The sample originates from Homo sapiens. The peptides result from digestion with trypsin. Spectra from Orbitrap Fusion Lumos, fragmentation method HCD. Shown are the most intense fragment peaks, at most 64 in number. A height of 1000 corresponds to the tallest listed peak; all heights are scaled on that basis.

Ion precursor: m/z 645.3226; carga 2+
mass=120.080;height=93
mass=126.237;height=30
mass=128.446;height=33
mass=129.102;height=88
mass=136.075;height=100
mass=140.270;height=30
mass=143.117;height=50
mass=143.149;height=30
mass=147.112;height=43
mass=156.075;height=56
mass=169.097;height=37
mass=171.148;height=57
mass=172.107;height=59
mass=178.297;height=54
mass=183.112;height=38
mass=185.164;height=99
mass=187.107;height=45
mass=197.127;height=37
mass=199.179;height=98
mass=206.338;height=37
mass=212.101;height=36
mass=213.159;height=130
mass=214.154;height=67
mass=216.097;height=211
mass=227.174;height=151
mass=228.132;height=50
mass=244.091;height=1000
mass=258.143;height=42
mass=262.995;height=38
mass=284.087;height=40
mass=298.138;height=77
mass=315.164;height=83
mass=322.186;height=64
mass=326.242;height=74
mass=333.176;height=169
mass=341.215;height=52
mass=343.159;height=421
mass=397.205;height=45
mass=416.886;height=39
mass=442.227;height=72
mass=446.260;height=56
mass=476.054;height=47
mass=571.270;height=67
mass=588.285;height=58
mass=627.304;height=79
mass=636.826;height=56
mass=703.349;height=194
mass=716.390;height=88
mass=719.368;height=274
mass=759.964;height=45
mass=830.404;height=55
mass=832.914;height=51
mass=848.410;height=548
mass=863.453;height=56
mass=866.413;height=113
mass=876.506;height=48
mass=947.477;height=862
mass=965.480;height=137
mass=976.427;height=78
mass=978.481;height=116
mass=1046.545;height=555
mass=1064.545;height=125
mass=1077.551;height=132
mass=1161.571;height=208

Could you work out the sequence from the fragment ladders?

For precursor m/z 645.3226 and charge 2+: neutral mass 1288.631 Da.

y-ion ladder, read starting at the C-terminus, from H2O plus a proton (19.018):
y1 147.112: +128.094 = K
y ion 333.176: +186.064 = a gap (could be W, or A + D, or E + G, in either order)
y ion 446.260: +113.084 = L/I
y ion 719.368: +273.108 = a gap (could be C(+57.02) + L/I, or S + W, in either order)
y ion 848.410: +129.042 = E
y ion 947.477: +99.067 = V
y ion 1046.545: +99.068 = V
y ion 1161.571: +115.026 = D
Last y ion to whole peptide (MH+): 128.07 = A with the terminal +57.02

b ions in order from the N-terminus, measured from a proton (1.007):
b2 244.091: +243.084 = a gap (could be D + Q, or E + N, or G + W, in either order)
b3 343.159: +99.068 = V
b4 442.227: +99.068 = V
b5 571.270: +129.043 = E

Result: (cam)-ADVVE{273.108}L{186.064}K, incomplete where a mass is shown. Any L could be I.

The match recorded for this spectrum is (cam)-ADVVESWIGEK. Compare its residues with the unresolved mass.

- SW: calculated 273.111, observed 273.108
- GE: calculated 186.064, observed 186.064
The peptide's calculated mass is 1288.630 Da.

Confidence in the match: 85%
Fragment assignments:
b2 244.091
y8 947.477
y9 1046.545
y7 848.410
b3 343.159
y6 719.368
a2 216.097
y10 1161.571
y3 333.176
y1-H2O 129.102
a3 315.164
b4 442.227
b5 571.270
y4 446.260
y7-H2O 830.404
y1 147.112
y2-H2O 258.143